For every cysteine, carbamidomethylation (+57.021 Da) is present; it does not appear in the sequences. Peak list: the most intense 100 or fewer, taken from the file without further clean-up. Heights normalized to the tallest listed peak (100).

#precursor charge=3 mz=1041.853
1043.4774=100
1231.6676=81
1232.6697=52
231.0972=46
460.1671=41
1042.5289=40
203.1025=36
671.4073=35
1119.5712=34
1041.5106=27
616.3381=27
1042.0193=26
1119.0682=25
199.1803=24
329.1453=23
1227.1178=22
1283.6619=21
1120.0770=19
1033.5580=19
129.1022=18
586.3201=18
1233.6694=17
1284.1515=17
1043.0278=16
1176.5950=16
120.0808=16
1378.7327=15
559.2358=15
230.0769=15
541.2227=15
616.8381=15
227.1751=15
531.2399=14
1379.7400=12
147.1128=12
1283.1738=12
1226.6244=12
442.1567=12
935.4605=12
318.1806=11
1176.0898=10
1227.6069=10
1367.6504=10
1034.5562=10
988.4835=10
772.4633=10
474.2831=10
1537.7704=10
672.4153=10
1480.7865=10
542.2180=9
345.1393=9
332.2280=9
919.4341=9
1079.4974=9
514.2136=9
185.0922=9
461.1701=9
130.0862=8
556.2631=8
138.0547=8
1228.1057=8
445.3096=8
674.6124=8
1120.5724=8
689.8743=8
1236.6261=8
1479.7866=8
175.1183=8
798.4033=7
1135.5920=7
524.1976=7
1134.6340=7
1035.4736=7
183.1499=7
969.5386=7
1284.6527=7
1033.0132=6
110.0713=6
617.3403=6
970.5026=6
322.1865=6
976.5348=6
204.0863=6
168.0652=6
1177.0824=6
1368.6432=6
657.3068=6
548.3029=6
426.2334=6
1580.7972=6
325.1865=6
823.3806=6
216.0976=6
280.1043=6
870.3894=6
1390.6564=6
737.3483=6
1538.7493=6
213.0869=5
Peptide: TENDVLTNPISEETTTFPTGGFTPEIGKK [0.99]
Modified residues: none | Molecular formula: C137H215N33O50 | Theoretical neutral mass: 3122.5296 Da | Protein: Sperm equatorial segment protein 1 (SPESP1, Q6UW49) | Residues: 85-113 | Species: Homo sapiens
Annotation: 1231.67 -> y_12 | 1232.67 -> y_12+i | 231.10 -> b_2 | 460.17 -> b_4 | 203.10 -> a_2 | 671.41 -> y_6 | 1119.57 -> y_21²⁺+i | 616.34 -> y_12²⁺ | 1119.07 -> y_21²⁺ | 329.15 -> int(NDV) | 1227.12 -> y_23²⁺+i | 1120.08 -> y_21²⁺+2i | 1033.56 -> y_10 | 129.10 -> y_1-H2O | 1233.67 -> y_12+2i | 1176.60 -> y_22²⁺+i | 120.08 -> F immonium | 1378.73 -> y_13 | 559.24 -> b_5 | 230.08 -> int(ND) | 541.22 -> b_5-H2O | 616.84 -> y_12²⁺+i | 531.24 -> a_5 | 1379.74 -> y_13+i | 147.11 -> y_1 | 1283.17 -> y_24²⁺ | 1226.62 -> y_23²⁺ | 442.16 -> b_4-H2O | 1176.09 -> y_22²⁺ | 1034.56 -> y_10+i | 772.46 -> y_7 | 672.42 -> y_6+i | 1480.79 -> y_14+i | 542.22 -> b_5-NH3 | 345.14 -> b_3 | 332.23 -> y_3 | 461.17 -> b_4+i | 130.09 -> y_1-NH3 | 556.26 -> int(PISEE) | 445.31 -> y_4 | 1120.57 -> y_21²⁺+3i | 689.87 -> y_13²⁺ | 1479.79 -> y_14 | 1134.63 -> y_11 | 617.34 -> y_12²⁺+2i | 970.50 -> y_18²⁺ | 976.53 -> y_9 | 657.31 -> int(PISEET) | 426.23 -> int(LTNP) | 325.19 -> int(NPI) | 216.10 -> int(TN) | 870.39 -> b_8-NH3 | 213.09 -> b_2-H2O

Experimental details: The biological source of the sample is Homo sapiens. Experimental condition: material: ejaculated spermatozoa. Frag. method: HCD.